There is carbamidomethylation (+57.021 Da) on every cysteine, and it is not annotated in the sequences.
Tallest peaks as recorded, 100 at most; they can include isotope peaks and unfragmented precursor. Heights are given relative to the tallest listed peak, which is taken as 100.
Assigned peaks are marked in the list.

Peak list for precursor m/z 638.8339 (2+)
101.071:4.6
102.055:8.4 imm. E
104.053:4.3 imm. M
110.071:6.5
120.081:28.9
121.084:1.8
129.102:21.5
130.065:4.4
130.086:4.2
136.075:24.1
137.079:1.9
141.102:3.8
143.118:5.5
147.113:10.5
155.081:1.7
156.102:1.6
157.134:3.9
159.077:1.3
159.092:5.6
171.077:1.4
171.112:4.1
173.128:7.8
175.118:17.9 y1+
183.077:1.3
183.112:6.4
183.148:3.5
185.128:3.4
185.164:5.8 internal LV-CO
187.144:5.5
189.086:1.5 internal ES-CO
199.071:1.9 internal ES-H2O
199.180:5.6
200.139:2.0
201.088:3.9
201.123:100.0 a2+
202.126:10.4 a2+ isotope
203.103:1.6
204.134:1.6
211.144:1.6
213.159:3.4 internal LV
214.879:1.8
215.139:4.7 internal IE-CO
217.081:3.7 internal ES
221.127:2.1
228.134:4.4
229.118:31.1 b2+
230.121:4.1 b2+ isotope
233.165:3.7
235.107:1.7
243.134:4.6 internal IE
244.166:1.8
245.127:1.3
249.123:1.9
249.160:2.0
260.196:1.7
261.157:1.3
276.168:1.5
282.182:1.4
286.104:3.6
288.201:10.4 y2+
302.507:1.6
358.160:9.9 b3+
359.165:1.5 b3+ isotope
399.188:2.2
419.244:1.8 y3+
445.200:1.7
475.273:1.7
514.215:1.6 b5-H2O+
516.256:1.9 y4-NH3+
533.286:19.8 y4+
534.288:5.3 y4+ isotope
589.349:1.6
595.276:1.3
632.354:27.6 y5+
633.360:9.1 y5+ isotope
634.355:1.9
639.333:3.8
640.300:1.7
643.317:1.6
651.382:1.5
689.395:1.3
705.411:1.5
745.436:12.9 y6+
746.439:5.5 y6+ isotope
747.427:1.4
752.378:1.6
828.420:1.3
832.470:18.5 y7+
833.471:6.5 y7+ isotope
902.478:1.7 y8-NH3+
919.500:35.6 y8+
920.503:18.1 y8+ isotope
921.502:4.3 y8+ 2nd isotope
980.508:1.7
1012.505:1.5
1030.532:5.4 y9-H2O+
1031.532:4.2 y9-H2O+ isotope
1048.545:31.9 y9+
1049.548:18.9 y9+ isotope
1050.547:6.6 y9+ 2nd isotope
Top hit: DIESSLVNMLR
Confidence: almost certain
Modified residues: none
Calculated mass: 1275.6493 Da
Mass error: +3.1 ppm
Share of listed intensity explained: 65%
Bonds covered: 9 of 10
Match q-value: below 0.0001
From protein: Peptidase S1 domain-containing protein (100123288, A0A7M7LV54)
Location: 343-353
Observed mass: 1275.653 Da
Stretches of unproven order: D1-I2

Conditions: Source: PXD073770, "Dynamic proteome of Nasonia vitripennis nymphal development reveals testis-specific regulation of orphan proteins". The sample was sourced from Nasonia vitripennis. The proteins underwent trypsin digestion. The mass spectrometer used for acquisition was Q Exactive HF.